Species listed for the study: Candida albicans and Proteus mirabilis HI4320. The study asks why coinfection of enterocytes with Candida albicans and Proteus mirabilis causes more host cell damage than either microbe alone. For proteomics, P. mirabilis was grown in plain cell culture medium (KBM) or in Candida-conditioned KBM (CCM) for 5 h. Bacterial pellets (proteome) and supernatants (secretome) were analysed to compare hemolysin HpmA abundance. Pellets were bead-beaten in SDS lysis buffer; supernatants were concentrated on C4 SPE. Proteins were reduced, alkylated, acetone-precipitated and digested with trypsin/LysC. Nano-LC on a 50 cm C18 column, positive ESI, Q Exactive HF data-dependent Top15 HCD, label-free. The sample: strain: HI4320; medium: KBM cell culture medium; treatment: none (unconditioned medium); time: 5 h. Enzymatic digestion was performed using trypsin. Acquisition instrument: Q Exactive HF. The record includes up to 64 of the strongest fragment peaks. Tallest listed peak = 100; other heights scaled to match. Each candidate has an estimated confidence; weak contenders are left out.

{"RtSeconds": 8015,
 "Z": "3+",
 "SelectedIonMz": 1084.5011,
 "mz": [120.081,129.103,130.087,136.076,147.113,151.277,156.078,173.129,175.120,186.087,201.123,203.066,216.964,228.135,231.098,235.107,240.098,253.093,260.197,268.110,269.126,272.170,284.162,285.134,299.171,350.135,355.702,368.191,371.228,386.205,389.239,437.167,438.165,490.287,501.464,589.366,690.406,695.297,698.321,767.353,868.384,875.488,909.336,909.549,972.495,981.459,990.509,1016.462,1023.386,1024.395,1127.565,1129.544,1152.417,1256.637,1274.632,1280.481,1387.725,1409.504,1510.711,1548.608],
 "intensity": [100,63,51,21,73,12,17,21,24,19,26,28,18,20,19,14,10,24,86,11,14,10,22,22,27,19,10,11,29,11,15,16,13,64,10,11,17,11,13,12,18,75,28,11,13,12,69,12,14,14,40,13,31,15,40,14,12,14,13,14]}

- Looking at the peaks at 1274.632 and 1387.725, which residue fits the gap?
  Taking the difference yields 113.093, in agreement with leucine or isoleucine (L/I), residue mass 113.084.

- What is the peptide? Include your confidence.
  {"SDFSGYDHNEQQGTINAIFHN(deam)GQTVTELK": "99%"}

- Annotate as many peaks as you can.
  immonium F	120.08
y1-H2O	129.10
y1-NH3	130.09
immonium Y	136.08
y1	147.11
int. TV-CO	173.13
int. QG	186.09
int. TV	201.12
b2	203.07
int. IN	228.14
int. TE	231.10
int. FS	235.11
int. DH	253.09
y2	260.20
int. FH	285.13
int. INA	299.17
b3	350.14
y3-H2O	371.23
int. GTIN	386.21
y3	389.24
b4	437.17
y4	490.29
y6	690.41
y8	875.49
b8	909.34
y9-H2O	972.50
y9	990.51
b9	1023.39
b9 isotope	1024.40
y10	1127.57
b10	1152.42
y11-H2O	1256.64
y11	1274.63
b11	1280.48
y12	1387.73
b14-H2O	1548.61

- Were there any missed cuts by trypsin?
  None.

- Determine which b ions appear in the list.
  b2, b3, b4, b8, b9, b10 and b11.

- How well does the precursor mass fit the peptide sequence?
  The m/z calculates to 1084.5007, so the error is +0.4 ppm.

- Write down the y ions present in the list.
  y1, y2, y3, y4, y6, y8, y9, y10, y11 and y12.